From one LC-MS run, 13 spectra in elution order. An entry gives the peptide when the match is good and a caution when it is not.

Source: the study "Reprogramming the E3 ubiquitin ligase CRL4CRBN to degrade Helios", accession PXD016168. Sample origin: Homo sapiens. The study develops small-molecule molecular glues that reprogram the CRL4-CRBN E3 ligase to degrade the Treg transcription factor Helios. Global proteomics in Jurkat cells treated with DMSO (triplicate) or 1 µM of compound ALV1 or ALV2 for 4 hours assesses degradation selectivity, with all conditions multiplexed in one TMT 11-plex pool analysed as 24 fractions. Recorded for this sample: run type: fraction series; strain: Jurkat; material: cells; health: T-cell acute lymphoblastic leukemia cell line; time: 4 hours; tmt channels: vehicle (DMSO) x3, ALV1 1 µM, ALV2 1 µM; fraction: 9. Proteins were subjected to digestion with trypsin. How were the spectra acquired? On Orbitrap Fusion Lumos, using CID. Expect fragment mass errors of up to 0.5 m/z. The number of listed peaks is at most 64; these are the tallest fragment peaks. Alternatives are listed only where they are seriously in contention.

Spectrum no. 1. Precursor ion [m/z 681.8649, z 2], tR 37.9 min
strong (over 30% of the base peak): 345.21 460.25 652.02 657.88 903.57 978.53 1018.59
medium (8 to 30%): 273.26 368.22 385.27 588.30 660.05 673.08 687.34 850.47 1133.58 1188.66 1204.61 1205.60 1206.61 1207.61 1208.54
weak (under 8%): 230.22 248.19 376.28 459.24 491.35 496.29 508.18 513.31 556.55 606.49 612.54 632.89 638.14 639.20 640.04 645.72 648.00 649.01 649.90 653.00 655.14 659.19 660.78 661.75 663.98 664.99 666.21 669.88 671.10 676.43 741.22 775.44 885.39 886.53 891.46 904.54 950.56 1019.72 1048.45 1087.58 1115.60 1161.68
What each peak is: y8 = 1018.59 | b1 = 345.21 | y7 = 903.57 | b6 = 978.53 | b2 = 460.25 | parent-H2O++ = 673.08 | b8 = 1188.66 | b5 = 850.47 | y3-NH3 = 368.22 | b4 = 687.34 | y3 = 385.27 | b3 = 588.30 | y8 iso1 = 1019.72 | y7 iso1 = 904.54 | y7-NH3 = 886.53 | y5 = 676.43 | y4 = 513.31 | y6 = 775.44 | y4-NH3 = 496.29
Ranking: {"[TMT6plex]-N[Deamidated]DQVYQPLR": "99%"}
Elemental formula: C57[13C]4H96N15[15N]O19 | Intensity explained: 57% | Bond coverage: 7 of 8

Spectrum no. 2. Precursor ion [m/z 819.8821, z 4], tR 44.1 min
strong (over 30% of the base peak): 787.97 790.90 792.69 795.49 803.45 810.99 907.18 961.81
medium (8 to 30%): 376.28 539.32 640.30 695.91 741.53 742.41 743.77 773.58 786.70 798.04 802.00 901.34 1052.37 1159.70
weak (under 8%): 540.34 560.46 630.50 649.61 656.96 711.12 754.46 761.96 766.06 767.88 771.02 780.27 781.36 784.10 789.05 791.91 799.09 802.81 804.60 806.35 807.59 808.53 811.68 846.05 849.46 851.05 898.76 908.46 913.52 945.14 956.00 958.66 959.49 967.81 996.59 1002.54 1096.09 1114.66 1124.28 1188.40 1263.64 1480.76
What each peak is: y13++ = 787.97 | y24+++ = 961.81 | y2 = 539.32 | b16++ = 1052.37 | y1 = 376.28 | y20-H2O+++ or y20-NH3+++ = 798.04 | b19++ = 1159.70 | y5 = 901.34 | y4 = 741.53 | y3 = 640.30 | b15++ = 1002.54 | b12++ = 851.05 | y2 iso1 = 540.34
Ranking: {"[TMT6plex]-YC[Carbamidomethyl]ADQQPENHEVDTSVSGAGC[Carbamidomethyl]TTYK[TMT6plex] selected as M+1": "80%", "[TMT6plex]-YC[Carbamidomethyl]ADQQ[Deamidated]PENHEVDTSVSGAGC[Carbamidomethyl]TTYK[TMT6plex]": "5%", "[TMT6plex]-YC[Carbamidomethyl]ADQQPEN[Deamidated]HEVDTSVSGAGC[Carbamidomethyl]TTYK[TMT6plex]": "5%"}
A deamidated peptide is hard to tell from a heavier isotope of the unmodified one.

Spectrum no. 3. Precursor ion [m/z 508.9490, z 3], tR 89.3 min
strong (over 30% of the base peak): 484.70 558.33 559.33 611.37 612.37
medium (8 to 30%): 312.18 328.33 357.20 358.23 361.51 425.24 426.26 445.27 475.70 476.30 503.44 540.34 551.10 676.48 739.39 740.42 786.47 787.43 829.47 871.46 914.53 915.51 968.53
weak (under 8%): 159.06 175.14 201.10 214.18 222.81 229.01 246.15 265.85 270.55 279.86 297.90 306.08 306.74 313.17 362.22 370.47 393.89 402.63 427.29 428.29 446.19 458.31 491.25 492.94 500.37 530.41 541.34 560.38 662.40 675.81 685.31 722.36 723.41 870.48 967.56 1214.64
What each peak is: b3 = 558.33 | y7++ = 484.70 | y4 = 611.37 | b4++ = 328.33 | y3 = 425.24 | y5 = 739.39 | b2 = 445.27 | y2 = 312.18 | b7++ = 551.10 | b5 = 786.47 | b6 = 914.53 | y7-NH3++ or y7-H2O++ = 475.70 | b3-H2O = 540.34 | b2 iso1 = 446.19 | y5++ = 370.47 | y1 = 175.14 | y7 = 967.56 | Imm-W = 159.06 | b5++ = 393.89 | a3 = 530.41 | y6 = 870.48 | y5-NH3 = 722.36 | b9++ = 675.81
Ranking: {"[TMT6plex]-QSLPMQWLHR": "99%"}
Elemental formula: C66[13C]4H110N19[15N]O16S | Intensity explained: 54% | Bond coverage: 8 of 9

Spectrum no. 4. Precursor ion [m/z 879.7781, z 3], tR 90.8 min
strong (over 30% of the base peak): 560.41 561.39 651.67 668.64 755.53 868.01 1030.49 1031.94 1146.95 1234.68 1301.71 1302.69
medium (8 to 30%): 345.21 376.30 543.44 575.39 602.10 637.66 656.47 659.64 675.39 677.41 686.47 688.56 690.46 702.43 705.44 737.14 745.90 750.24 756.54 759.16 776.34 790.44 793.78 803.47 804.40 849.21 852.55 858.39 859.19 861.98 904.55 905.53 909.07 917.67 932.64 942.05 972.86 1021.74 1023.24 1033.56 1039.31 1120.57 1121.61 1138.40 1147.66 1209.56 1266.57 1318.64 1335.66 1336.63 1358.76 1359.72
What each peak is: y3 = 560.41 | b5 = 755.53 | y11++ = 668.64 | b10 = 1301.71 | b10++ = 651.67 | y3 iso1 = 561.39 | b13++ = 759.16 | b5 iso1 = 756.54 | y7 = 1033.56 | y4 = 675.39 | y6 = 904.55 | y8 = 1120.57 | b4 = 656.47 | y16-H2O++ = 932.64 | y8 iso1 = 1121.61 | y5 = 790.44 | y11 = 1335.66 | y6 iso1 = 905.53 | b3 = 543.44 | y11-NH3 = 1318.64 | b11 = 1358.76 | b11 iso1 = 1359.72 | y1 = 376.30
Ranking: {"[TMT6plex]-AELLVQM[Oxidation]DGVGGTSENDDPSK[TMT6plex] selected as M+1": "99%"}
Elemental formula: C104[13C]8H184N26[15N]2O42S | Intensity explained: 39% | Bond coverage: 12 of 20

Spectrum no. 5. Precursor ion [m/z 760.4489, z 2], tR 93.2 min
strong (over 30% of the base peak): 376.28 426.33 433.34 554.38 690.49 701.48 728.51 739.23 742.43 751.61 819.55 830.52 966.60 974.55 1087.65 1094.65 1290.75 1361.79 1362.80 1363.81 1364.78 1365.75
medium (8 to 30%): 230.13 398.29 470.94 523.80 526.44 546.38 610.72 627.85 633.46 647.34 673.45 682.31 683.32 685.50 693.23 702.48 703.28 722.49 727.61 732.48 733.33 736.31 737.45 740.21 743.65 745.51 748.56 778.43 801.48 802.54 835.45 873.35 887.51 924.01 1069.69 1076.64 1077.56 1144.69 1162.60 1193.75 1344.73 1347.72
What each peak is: y5 = 690.49 | y7 = 966.60 | b5 = 830.52 | parent-H2O++ = 751.61 | b3 = 554.38 | y8 = 1094.65 | y2 = 433.34 | b4 = 701.48 | y6 = 819.55 | b2 = 426.33 | b8 = 1087.65 | y1 = 376.28 | b7 = 974.55 | b9 = 1144.69 | y3 = 546.38 | a2 = 398.29 | y9 = 1193.75 | b6 = 887.51 | y4 = 633.46 | y6-NH3 or a5 = 802.54 | a4 or y5-NH3 = 673.45 | a3 = 526.44 | b8-H2O = 1069.69 | y8-H2O = 1076.64 | y6-H2O = 801.48 | b4 iso1 = 702.48
Ranking: {"[TMT6plex]-PVQFEGSLGK[TMT6plex]": "99%"}
Elemental formula: C64[13C]8H116N14[15N]2O19 | Intensity explained: 50% | Bond coverage: 9 of 9

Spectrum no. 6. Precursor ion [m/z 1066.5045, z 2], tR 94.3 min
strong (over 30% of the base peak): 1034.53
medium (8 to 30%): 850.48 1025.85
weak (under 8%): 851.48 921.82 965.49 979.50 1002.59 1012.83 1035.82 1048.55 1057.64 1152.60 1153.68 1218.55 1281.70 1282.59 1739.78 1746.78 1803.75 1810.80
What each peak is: b5 or y8 = 850.48 | y11 = 1153.68 | b15 = 1810.80 | b6 = 979.50
Ranking: {"[TMT6plex]-VM[Oxidation]NMEESTN[Deamidated]GSLAAEFR": "45%", "[TMT6plex]-VMNM[Oxidation]EESTNGSLAAEFR selected as M+1": "15%", "[TMT6plex]-VM[Oxidation]N[Deamidated]MEESTNGSLAAEFR": "15%", "[TMT6plex]-VM[Oxidation]NMEESTNGSLAAEFR selected as M+1": "10%", "something else": "15%"}

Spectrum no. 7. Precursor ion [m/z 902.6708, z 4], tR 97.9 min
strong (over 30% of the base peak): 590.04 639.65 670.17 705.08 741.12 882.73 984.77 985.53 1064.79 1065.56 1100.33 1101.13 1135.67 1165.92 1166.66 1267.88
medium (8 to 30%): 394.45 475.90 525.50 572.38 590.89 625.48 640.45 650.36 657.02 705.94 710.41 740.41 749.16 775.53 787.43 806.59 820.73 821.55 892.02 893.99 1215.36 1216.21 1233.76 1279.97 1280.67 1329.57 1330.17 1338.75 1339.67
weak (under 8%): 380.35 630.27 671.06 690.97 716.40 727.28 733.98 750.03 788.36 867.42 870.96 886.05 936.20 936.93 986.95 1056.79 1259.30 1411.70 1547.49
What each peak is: y19++ = 984.77 | b8++ = 639.65 | b7++ = 590.04 | y13++ = 670.17 | y21++ = 1100.33 | y20++ = 1064.79 | y22++ = 1165.92 | b9++ = 705.08 | b5++ = 475.90 | y24++ = 1279.97 | b6++ = 525.50 | b10++ = 740.41 | b11++ = 820.73 | y23++ = 1215.36 | b4++ = 394.45 | b3 = 650.36 | b4 = 787.43 | y25++ = 1329.57 | y19+++ = 657.02 | y13 = 1338.75 | y6-NH3 or y20+++ = 710.41 | y18++ = 936.20 | y21+++ = 733.98 | y5 = 630.27 | b4 iso1 = 788.36
Ranking: {"[TMT6plex]-C[Carbamidomethyl]PYHYVEVMAC[Carbamidomethyl]PSGC[Carbamidomethyl]LN[Deamidated]GGGQLQAPDRPSR selected as M+1": "80%", "something else": "20%"}

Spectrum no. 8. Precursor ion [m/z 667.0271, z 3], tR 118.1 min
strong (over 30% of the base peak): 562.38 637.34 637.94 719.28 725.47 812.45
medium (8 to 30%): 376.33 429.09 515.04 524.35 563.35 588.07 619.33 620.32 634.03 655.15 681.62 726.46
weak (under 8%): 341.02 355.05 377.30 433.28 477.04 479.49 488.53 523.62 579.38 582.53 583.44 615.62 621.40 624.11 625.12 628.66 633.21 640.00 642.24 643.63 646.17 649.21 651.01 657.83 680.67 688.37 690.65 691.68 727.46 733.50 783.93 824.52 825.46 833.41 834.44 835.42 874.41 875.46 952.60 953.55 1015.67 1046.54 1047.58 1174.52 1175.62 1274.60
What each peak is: b11++ = 719.28 | b10++ = 637.34 | y3 = 725.47 | y2 = 562.38 | b9++ = 588.07 | y1 = 376.33 | b8-H2O++ = 515.04 | b6-H2O++ = 429.09 | y1 iso1 = 377.30 | b6 = 874.41 | y4 = 824.52 | b4 = 688.37 | b8 = 1046.54 | y5 = 952.60 | b6 iso1 = 875.46 | b9 = 1174.52
Ranking: {"[TMT6plex]-EESLGETAQVYWK[TMT6plex] selected as M+1": "85%", "[TMT6plex]-EESLGETAQ[Deamidated]VYWK[TMT6plex]": "10%"}
A deamidated peptide is hard to tell from a heavier isotope of the unmodified one.
Elemental formula: C85[13C]8H142N18[15N]2O28 | Intensity explained: 43% | Bond coverage: 7 of 12

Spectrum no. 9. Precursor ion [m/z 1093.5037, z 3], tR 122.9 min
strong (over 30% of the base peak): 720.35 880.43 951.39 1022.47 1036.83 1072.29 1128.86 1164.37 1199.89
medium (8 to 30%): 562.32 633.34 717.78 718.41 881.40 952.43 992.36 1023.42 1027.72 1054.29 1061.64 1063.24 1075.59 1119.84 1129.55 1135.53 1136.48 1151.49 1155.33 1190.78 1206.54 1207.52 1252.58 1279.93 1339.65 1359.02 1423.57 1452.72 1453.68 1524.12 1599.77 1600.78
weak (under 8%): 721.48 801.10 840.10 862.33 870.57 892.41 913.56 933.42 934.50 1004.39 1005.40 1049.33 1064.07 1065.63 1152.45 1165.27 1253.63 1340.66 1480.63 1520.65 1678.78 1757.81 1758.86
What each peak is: b19++ = 1036.83 | y9 = 951.39 | b22++ = 1164.37 | y10 = 1022.47 | y8 = 880.43 | b21++ = 1128.86 | b20++ = 1072.29 | y7 or b6 = 720.35 | b23++ = 1199.89 | b20-H2O++ = 1063.24 | y9 iso1 = 952.43 | y11 = 1135.53 | b14 = 1599.77 | b29++ = 1524.12 | y8 iso1 = 881.40 | b14 iso1 = 1600.78 | b13 = 1452.72 | b22-H2O++ = 1155.33 | y11 iso1 = 1136.48 | b21-H2O++ or y22-NH3++ = 1119.84 | b13 iso1 = 1453.68 | y12 = 1206.54 | y5 or b4 = 562.32 | y12 iso1 = 1207.52 | b11 = 1252.58 | b27++ = 1423.57 | b5 = 633.34 | b19-H2O++ = 1027.72 | y27++ or b26++ = 1359.02 | y25++ or b24++ = 1279.93 | b10 = 1151.49 | b12 = 1339.65 | b23-H2O++ = 1190.78 | b16 iso1 = 1758.86 | b8 = 892.41 | b11 iso1 = 1253.63 | y17 = 1678.78 | y18++ = 913.56 | b10 iso1 = 1152.45 | b16-H2O++ = 870.57 | b16 = 1757.81 | y15 = 1520.65 | y9-H2O = 933.42 | b12 iso1 = 1340.66 | y8-H2O = 862.33 | y17++ = 840.10
Ranking: {"[TMT6plex]-SSSAASGDMQTSLFSADQAALAAC[Carbamidomethyl]GTENSGR selected as M+1": "90%", "[TMT6plex]-SSSAASGDMQ[Deamidated]TSLFSADQAALAAC[Carbamidomethyl]GTENSGR": "5%"}
A deamidated peptide is hard to tell from a heavier isotope of the unmodified one.
Elemental formula: C128[13C]4H214N39[15N]O53S2 | Intensity explained: 85% | Bond coverage: 15 of 30

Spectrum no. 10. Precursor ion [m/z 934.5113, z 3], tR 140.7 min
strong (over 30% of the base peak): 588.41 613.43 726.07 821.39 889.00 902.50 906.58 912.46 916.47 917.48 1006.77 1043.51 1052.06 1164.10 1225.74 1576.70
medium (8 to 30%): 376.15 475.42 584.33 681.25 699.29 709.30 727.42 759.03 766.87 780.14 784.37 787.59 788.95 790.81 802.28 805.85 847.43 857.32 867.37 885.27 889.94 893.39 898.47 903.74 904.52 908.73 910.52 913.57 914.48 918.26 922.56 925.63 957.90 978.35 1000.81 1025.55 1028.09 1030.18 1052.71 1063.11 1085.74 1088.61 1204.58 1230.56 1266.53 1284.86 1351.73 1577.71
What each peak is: y21++ = 1052.06 | y10++ = 613.43 | y10 = 1225.74 | y17++ = 889.00 | y13++ = 726.07 | b20 = 1576.70 | b28++ = 1164.10 | b25++ = 1006.77 | y3 = 588.41 | y6 = 847.43 | b17 = 1351.73 | b20++ = 788.95 | y2 = 475.42 | y1 = 376.15 | y25++ = 1230.56 | b20 iso1 = 1577.71 | y26++ = 1266.53 | b24++ = 978.35 | b9-H2O = 681.25 | b9 = 699.29 | b13 = 1025.55 | b20-H2O++ = 780.14 | b29-H2O++ = 1204.58 | b26-H2O++ = 1063.11
Ranking: {"GAAAAATGQPGTAPAGTPGAPPLAGMAIVK[TMT6plex]": "90%"}
Elemental formula: C120[13C]4H206N33[15N]O37S | Intensity explained: 42% | Bond coverage: 11 of 29

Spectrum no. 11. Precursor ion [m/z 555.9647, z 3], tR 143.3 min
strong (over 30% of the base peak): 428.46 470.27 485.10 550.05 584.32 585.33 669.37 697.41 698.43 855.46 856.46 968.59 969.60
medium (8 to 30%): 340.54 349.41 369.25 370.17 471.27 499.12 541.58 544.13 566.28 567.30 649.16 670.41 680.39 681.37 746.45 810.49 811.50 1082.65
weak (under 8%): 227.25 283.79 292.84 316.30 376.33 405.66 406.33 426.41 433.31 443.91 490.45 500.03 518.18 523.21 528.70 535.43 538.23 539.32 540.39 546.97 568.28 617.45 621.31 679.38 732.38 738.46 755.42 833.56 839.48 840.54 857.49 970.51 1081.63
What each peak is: y5 = 584.32 | b4 = 855.46 | y6 = 697.41 | y5 iso1 = 585.33 | b5 = 968.59 | b3 = 669.37 | b5++ = 485.10 | parent-H2O+++ = 550.05 | y4 = 470.27 | b4++ = 428.46 | y6++ = 349.41 | y3 = 369.25 | y5-NH3 = 567.30 | b8++ = 649.16 | y6-NH3 = 680.39 | y4 iso1 = 471.27 | b6++ = 541.58 | y5-H2O = 566.28 | y8++ = 499.12 | y7 = 810.49 | y5++ = 292.84 | y6-H2O = 679.38 | y5-NH3 iso1 = 568.28 | b2 = 540.39 | b6 = 1081.63
Ranking: {"[TMT6plex]-FYEWLINTGHR selected as M+1": "99%"}
Elemental formula: C76[13C]4H114N19[15N]O19 | Intensity explained: 61% | Bond coverage: 7 of 10

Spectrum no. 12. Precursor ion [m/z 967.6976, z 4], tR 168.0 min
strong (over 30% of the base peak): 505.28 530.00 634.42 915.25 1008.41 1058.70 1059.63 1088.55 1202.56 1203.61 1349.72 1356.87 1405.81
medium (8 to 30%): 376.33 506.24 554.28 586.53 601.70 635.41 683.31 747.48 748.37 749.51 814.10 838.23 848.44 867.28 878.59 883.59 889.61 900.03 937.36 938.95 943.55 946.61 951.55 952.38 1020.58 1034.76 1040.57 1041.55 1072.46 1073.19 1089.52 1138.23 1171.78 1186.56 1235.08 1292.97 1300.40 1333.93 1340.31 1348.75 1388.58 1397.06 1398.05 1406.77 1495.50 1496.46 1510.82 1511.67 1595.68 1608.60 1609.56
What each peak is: b9 = 1202.56 | y3 = 634.42 | y7 = 1058.70 | b23++ = 1405.81 | y7++ = 530.00 | y16++ = 1008.41 | b9 iso1 = 1203.61 | b8 = 1088.55 | y14++ = 915.25 | y2 = 505.28 | b23-H3PO4++ = 1356.87 | y7 iso1 = 1059.63 | y4 = 747.48 | y1 = 376.33 | y3 iso1 = 635.41 | b22-H3PO4++ = 1300.40 | y8++ = 586.53 | b16++ = 1020.58 | b22-H2O++ = 1340.31 | y5 = 848.44 | y21++ = 1333.93 | b25++ or y11-H2O = 1510.82 | y17++ = 1072.46 | b8 iso1 = 1089.52 | b12 = 1595.68 | b20++ = 1235.08 | y2 iso1 = 506.24 | y8 = 1171.78
Ranking: {"[TMT6plex]-ETNNSNAQNPS[Phospho]EEEGEGQDEDILPLTLEEK[TMT6plex]": "95%"}
Elemental formula: C151[13C]8H254N39[15N]2O68P | Intensity explained: 64% | Bond coverage: 14 of 29

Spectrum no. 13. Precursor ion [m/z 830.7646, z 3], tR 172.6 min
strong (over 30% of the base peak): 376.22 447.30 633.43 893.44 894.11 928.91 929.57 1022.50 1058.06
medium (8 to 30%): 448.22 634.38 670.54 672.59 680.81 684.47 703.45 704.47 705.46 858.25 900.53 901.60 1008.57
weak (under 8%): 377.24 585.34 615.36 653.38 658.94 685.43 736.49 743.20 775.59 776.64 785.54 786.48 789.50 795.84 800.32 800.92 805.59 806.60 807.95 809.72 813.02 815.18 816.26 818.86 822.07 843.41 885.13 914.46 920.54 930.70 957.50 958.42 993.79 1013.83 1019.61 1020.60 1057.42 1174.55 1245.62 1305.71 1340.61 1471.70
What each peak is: b15++ = 929.57 | b17++ = 1058.06 | b16++ = 1022.50 | b14++ = 894.11 | y3 = 633.43 | y2 = 447.30 | y1 = 376.22 | y3 iso1 = 634.38 | y4 = 704.47 | y10-H2O++ = 680.81 | b13++ = 858.25 | y2 iso1 = 448.22 | b6 = 900.53 | y4 iso1 = 705.46 | b4 = 684.47 | b3 = 585.34 | y1 iso1 = 377.24 | b11++ = 736.49 | b5 = 785.54 | y12++ = 795.84 | b12++ = 800.92 | b10 = 1340.61 | b11 = 1471.70 | y5 = 775.59 | b15-H2O++ = 920.54 | b5 iso1 = 786.48 | y7 = 1019.61
Ranking: {"[TMT6plex]-NQIVTDPDN[Deamidated]LMEDAAWAK[TMT6plex]": "85%", "something else": "15%"}
Elemental formula: C103[13C]8H174N24[15N]2O36S | Intensity explained: 71% | Bond coverage: 12 of 17